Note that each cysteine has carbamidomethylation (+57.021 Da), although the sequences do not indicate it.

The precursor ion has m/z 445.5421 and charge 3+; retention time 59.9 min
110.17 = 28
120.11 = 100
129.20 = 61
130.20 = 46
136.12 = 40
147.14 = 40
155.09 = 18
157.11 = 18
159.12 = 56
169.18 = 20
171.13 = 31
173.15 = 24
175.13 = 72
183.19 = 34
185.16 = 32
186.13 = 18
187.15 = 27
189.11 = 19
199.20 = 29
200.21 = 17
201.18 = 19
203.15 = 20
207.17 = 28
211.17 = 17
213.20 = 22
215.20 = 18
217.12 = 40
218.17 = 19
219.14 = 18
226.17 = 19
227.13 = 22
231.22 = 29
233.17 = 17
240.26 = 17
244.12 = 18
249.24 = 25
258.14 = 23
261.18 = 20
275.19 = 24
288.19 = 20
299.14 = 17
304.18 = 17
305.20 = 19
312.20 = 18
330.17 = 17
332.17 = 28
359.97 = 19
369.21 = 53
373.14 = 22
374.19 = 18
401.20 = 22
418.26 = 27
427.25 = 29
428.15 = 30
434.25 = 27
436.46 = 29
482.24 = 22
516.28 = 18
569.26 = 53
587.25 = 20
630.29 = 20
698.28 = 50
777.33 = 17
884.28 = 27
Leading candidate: TDSFWESLGHR
Confidence: confident
Modifications: none; Formula: C59H83N17O19; Theoretical neutral mass: 1333.6051 Da; Precursor error: -0.5 ppm; Matched intensity: 36%; Cleavages seen: 8 of 10; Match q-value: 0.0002
Assigned peaks:
110.17: imm(H)
120.11: imm(F)
159.12: imm(W)
175.13: y1+
185.16: y3++
189.11: a2+
217.12: b2+
304.18: b3+
312.20: y2+
369.21: y3+
418.26: b7-H2O++
427.25: b7++
482.24: y4+
516.28: y8++
569.26: y5+
698.28: y6+

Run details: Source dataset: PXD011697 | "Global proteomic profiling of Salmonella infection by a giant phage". The sample under study is from Salmonella phage SPN3US. Conditions of this sample: material: cells; medium: M9CA medium with glucose. Proteins were cut into peptides with trypsin. Spectrometer: Orbitrap Fusion Lumos. The fragment scans are low resolution (about ±0.5 m/z).